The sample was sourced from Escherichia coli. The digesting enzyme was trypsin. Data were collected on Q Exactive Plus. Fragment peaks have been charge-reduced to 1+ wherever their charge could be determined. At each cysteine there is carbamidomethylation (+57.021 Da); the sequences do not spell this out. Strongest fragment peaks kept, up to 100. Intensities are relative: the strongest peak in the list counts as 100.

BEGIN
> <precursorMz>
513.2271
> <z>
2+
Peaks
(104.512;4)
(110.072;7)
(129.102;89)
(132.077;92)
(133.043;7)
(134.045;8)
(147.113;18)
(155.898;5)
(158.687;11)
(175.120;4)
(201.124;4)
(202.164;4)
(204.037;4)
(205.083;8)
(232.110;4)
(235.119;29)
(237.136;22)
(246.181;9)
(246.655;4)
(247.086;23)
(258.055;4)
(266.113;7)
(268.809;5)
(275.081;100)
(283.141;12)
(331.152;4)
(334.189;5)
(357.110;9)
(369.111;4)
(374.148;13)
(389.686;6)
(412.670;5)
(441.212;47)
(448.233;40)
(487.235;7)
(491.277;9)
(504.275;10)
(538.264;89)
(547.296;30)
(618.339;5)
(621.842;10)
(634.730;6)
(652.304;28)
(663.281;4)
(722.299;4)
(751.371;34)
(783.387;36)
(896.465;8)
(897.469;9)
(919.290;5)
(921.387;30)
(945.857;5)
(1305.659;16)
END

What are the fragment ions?
134.05 y1
205.08 y2
441.21 y4
538.26 y5
652.30 y6
751.37 y7
275.08 b2
374.15 b3
722.30 b6
258.06 b2-NH3
247.09 a2
334.19 PHV internal
448.23 VNPH internal
110.07 imm(H)
133.04 imm(C(cam))

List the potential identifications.
NCVNPHVAD, probability 99%

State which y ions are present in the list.
y1, y2, y4, y5, y6 and y7.

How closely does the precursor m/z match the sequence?
With a calculated m/z of 513.2271, the error comes to 0.0 ppm.